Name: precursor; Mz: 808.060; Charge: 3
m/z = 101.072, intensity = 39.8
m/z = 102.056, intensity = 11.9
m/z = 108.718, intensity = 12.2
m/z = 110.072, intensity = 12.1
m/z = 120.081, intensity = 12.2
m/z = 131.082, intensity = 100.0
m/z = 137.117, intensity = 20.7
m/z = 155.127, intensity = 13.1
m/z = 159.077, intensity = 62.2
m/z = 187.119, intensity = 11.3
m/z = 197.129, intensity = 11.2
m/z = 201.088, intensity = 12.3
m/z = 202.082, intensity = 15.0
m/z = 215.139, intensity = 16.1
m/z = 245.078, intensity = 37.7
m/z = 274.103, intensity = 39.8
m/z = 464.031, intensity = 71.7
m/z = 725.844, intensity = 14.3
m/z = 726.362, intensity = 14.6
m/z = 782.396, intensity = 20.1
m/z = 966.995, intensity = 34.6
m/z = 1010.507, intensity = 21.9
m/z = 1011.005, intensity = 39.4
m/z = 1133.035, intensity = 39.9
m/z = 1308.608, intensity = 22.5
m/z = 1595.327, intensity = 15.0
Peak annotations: Q immonium (101.07), E immonium (102.06), H immonium (110.07), a2 (131.08), y1-H2O (137.12), y1 (155.13), b2 (159.08), DE internal (245.08), b3 (274.10), y13 2+ (725.84), y14 2+ (782.40), y18 2+ (967.00), y19 2+ (1010.51), y19 2+ iso1 (1011.01), b14 (1308.61)
Putative IDs:
- SADESGQALLAAGHYASDEVR(+10.01)EK(+8.01) (high, 90%)
Modified residues: a heavy SILAC label on R21 and a heavy SILAC label on K23 | Elemental formula: C88[13C]12H158N24[15N]6O39 | Theoretical neutral mass: 2421.1527 Da | Share of listed intensity explained: 68% | Backbone bonds with an ion: 8 of 22 | Residues whose order the peaks leave open: S1-A2, G6-L9, A11-H14, Y15-E22

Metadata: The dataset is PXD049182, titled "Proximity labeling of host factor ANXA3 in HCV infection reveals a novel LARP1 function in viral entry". The sample: organism: Homo sapiens; hepatitis C virus; strain: Huh7.5; material: cell lysate streptavidin pull-down; extract: biotinylated proteins, streptavidin enrichment, in-gel trypsin digest. The protease used was trypsin. Fragment spectra were generated by HCD and measured on Q Exactive.